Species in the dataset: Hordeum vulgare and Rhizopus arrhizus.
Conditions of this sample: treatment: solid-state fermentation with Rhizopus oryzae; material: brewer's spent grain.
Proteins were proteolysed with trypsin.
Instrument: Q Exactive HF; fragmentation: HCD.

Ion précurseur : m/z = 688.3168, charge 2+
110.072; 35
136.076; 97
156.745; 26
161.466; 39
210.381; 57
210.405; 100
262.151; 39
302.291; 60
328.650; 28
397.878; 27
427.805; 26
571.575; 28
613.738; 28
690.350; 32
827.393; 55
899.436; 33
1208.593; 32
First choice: DAYQAHADIESR
Conf.: probable
Formula: C57H86N18O22; Precursor error: +1.9 ppm; Backbone bonds with an ion: 3 of 11; Protein: Probable quinone oxidoreductase (G6F51_006519, A0A9P7CA56); Location: 298-309; Neutral mass: 1374.619 Da; Residues the ladder does not order: D1-A5, A7-E10, S11-R12
Annotated peaks:
262.151: y(2)
690.350: y(6)
827.393: y(7)
110.072: immonium H
136.076: immonium Y